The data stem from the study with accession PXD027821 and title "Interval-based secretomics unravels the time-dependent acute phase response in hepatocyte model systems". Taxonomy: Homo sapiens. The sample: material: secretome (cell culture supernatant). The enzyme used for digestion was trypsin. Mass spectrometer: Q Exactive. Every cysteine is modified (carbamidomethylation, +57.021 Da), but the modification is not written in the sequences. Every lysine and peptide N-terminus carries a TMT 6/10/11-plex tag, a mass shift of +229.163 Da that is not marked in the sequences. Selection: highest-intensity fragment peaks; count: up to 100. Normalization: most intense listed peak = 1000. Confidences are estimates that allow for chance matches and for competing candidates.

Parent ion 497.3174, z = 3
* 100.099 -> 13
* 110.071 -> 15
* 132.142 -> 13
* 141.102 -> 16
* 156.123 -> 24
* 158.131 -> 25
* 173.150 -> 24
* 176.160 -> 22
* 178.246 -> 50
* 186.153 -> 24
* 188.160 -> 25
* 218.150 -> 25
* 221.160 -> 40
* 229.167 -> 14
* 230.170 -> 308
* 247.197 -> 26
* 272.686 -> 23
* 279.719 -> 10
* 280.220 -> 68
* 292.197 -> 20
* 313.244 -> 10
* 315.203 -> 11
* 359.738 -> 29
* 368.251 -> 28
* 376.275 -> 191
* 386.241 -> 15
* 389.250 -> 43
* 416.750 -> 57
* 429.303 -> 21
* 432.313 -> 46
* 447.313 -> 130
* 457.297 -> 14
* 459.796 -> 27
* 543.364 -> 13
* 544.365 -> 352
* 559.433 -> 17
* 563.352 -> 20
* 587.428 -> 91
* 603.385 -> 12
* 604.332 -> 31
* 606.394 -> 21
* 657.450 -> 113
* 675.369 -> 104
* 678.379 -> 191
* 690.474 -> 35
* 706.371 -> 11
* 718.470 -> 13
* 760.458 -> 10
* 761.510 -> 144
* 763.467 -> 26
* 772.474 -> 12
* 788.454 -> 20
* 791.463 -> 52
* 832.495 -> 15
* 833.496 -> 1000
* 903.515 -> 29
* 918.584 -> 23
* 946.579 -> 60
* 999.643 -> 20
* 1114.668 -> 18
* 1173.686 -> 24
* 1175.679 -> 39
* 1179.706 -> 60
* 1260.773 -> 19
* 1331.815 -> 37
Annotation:
376.275 → y(1) +K
447.313 → y(2) +A
544.365 → y(3) +P
272.686 → y(3)^2
657.450 → y(4) +I
772.474 → y(5) +D
903.515 → y(6) +M
587.428 → b(1) +K
718.470 → b(2) +M
359.738 → b(2)^2
833.496 → b(3) +D
946.579 → b(4) +I
1114.668 → b(6) +PA
429.303 → y(2)-H2O
559.433 → a(1)
690.474 → a(2)
918.584 → a(4)
230.170 → intact tag
Matches:
1. KMDIPAK (prob. 99%)
Modified residues: only the fixed ones; Calculated monoisotopic mass: 1488.9307 Da; Error: -0.2 ppm; Explained intensity: 61%; Backbone bonds with an ion: 6 of 6; Protein: RNA-binding protein RO60 (RO60, P10155); Position in protein: 489-495